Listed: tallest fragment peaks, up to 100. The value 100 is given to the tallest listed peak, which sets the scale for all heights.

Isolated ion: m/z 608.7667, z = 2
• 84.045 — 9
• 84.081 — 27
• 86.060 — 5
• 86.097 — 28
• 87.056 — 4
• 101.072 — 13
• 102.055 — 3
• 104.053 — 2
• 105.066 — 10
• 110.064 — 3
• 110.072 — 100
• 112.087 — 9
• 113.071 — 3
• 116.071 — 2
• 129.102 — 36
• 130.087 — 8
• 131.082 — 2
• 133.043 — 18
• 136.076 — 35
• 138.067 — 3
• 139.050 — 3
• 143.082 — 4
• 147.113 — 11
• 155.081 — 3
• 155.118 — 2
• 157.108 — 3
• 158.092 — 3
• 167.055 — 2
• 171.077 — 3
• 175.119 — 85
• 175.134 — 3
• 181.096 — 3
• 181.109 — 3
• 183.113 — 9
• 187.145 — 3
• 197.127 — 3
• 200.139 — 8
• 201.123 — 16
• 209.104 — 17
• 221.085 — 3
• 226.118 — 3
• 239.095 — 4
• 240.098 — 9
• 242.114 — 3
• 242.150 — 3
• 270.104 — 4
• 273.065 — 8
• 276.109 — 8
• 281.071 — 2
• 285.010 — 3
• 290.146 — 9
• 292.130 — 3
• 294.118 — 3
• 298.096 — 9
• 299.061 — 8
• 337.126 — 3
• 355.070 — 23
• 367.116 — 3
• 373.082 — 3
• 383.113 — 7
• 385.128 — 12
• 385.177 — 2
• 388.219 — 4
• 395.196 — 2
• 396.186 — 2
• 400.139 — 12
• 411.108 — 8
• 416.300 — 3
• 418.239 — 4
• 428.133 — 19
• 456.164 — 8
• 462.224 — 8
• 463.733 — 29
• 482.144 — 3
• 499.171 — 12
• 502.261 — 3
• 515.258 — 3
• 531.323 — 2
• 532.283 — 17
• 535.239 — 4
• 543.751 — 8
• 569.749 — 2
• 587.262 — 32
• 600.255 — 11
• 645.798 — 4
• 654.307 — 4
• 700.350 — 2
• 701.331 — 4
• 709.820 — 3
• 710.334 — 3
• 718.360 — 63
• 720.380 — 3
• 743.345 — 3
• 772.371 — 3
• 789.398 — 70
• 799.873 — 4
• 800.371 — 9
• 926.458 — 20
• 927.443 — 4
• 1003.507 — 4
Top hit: (+43.01)-SC(+57.02)HAWNKDR (confidence 99%)
Chemical formula: C49H73N19O16S; Precursor error: -1.2 ppm; Cleavages seen: 8 of 8; Taxon: Homo sapiens; Order not shown by the fragments: none
Peak labels: 84.081 immonium K-NH3, 87.056 immonium N, 110.072 immonium H, 112.087 immonium R-NH3, 133.043 immonium C(cam), 157.108 y1-H2O, 158.092 y1-NH3, 175.119 y1, 181.109 internal HA-CO, 209.104 internal HA, 270.104 internal C(+57.02)H-CO, 273.065 b2-H2O, 290.146 y2, 298.096 internal C(+57.02)H, 400.139 a3, 418.239 y3, 428.133 b3, 463.733 y7^2, 499.171 b4, 515.258 y4-NH3, 532.283 y4, 535.239 y8-NH3^2, 543.751 y8^2, 600.255 precursor-NH3^2, 700.350 y5-H2O, 701.331 y5-NH3, 718.360 y5, 772.371 y6-NH3, 789.398 y6, 926.458 y7

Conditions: The origin of the sample is Homo sapiens. Fragmented using HCD.